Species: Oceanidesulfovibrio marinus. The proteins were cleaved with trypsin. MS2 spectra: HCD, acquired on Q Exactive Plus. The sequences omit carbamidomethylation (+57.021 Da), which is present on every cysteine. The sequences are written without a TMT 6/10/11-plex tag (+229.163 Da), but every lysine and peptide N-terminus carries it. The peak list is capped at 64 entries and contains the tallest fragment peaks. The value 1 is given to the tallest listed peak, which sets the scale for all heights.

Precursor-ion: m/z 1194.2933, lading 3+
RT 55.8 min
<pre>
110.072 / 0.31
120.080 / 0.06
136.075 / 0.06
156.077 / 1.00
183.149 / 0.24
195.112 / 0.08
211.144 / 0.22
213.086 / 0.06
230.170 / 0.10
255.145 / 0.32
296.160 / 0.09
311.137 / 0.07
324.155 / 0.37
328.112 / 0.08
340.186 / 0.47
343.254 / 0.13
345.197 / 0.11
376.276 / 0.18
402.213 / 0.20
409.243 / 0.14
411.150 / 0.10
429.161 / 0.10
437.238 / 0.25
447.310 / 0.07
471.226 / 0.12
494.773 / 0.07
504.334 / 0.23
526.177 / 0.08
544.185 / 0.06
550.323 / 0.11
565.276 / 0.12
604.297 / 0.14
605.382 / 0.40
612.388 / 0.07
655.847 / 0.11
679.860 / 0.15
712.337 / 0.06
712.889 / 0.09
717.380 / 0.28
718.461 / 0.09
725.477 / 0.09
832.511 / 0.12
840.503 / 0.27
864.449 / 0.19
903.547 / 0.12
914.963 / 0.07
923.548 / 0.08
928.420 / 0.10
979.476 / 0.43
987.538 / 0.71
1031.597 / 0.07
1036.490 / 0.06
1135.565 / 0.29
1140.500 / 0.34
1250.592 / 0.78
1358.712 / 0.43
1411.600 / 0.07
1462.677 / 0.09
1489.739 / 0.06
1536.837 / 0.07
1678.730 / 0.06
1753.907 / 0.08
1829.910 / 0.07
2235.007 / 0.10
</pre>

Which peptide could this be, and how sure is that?
LPTALDM[+15.9949]PPEIISEPIEMPDDQANITGAK
Chance of being right: 0.99
Alternative assignments: nothing close

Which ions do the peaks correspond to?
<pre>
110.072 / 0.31 [none]
120.080 / 0.06 [none]
136.075 / 0.06 [none]
156.077 / 1.00 [none]
183.149 / 0.24 [none]
195.112 / 0.08 [none]
211.144 / 0.22 [none]
213.086 / 0.06 [none]
230.170 / 0.10 [intact tag]
255.145 / 0.32 [none]
296.160 / 0.09 [none]
311.137 / 0.07 [none]
324.155 / 0.37 [int PPE]
328.112 / 0.08 [int PDD]
340.186 / 0.47 [int PEI]
343.254 / 0.13 [b1]
345.197 / 0.11 [none]
376.276 / 0.18 [y1]
402.213 / 0.20 [none]
409.243 / 0.14 [none]
411.150 / 0.10 [none]
429.161 / 0.10 [none]
437.238 / 0.25 [int PPEI]
447.310 / 0.07 [y2]
471.226 / 0.12 [int PIEM]
494.773 / 0.07 [none]
504.334 / 0.23 [y3]
526.177 / 0.08 [none]
544.185 / 0.06 [none]
550.323 / 0.11 [int PPEII]
565.276 / 0.12 [none]
604.297 / 0.14 [none]
605.382 / 0.40 [y4]
612.388 / 0.07 [b4]
655.847 / 0.11 [none]
679.860 / 0.15 [y11++]
712.337 / 0.06 [none]
712.889 / 0.09 [none]
717.380 / 0.28 [none]
718.461 / 0.09 [y5]
725.477 / 0.09 [b5]
832.511 / 0.12 [y6]
840.503 / 0.27 [b6]
864.449 / 0.19 [none]
903.547 / 0.12 [y7]
914.963 / 0.07 [y15++]
923.548 / 0.08 [none]
928.420 / 0.10 [none]
979.476 / 0.43 [y16++]
987.538 / 0.71 [b7]
1031.597 / 0.07 [y8]
1036.490 / 0.06 [none]
1135.565 / 0.29 [none]
1140.500 / 0.34 [none]
1250.592 / 0.78 [none]
1358.712 / 0.43 [y11]
1411.600 / 0.07 [none]
1462.677 / 0.09 [none]
1489.739 / 0.06 [y12]
1536.837 / 0.07 [b12]
1678.730 / 0.06 [none]
1753.907 / 0.08 [none]
1829.910 / 0.07 [none]
2235.007 / 0.10 [none]
</pre>

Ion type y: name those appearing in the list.
y1, y2, y3, y4, y5, y6, y7, y8, y11, y12, y15 and y16.

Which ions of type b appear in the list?
b1, b4, b5, b6, b7 and b12.

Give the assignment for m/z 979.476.
m/z 979.476 is due to y16++, that is, the last 16 residues (EPIEMPDDQANITGAK), charge 2+.

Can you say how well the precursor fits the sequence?
Theoretical m/z 1194.2892; mass error +3.4 ppm.